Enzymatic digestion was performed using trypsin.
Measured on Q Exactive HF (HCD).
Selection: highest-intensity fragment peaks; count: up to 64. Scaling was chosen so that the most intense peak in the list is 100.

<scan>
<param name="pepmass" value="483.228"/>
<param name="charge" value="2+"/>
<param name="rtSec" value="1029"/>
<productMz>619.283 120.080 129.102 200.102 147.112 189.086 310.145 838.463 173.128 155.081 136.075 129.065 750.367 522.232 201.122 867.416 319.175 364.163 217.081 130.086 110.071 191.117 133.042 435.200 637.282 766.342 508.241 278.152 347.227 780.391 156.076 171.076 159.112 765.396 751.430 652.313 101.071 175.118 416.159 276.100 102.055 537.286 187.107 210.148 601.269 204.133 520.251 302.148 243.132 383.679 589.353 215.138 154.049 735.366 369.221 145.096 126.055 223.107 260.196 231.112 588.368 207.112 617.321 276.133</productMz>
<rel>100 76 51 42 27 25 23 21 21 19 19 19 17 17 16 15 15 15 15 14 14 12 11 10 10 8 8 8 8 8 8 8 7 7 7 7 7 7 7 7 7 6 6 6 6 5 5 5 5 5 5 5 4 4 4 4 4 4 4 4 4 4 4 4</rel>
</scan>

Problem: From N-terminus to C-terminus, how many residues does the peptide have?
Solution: It has 10 residues.

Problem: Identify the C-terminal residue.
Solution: It is lysine (K).

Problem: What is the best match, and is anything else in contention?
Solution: AGAFPSAC(+57.02)GK
Confidence: confident

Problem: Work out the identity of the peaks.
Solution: 101.071 -> a2; 120.080 -> immonium F; 129.065 -> b2; 129.102 -> y1-H2O; 130.086 -> y1-NH3; 133.042 -> immonium C(cam); 147.112 -> y1; 187.107 -> y2-NH3; 200.102 -> b3; 204.133 -> y2; 276.133 -> int. GAF; 310.145 -> y6 2+; 364.163 -> y3; 383.679 -> y7 2+; 416.159 -> int. PSAC(+57.02); 435.200 -> y4; 522.232 -> y5; 601.269 -> y6-H2O; 619.283 -> y6

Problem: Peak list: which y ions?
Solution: y1, y2, y3, y4, y5, y6 and y7.

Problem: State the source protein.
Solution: phosphoenolpyruvate carboxykinase (GTP) (LOC116303070, A0A6P8IMW7, Actinia tenebrosa), residues 304 to 313.

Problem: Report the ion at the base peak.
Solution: m/z 619.283 is y6: the last 6 residues (PSACGK), charge 1+.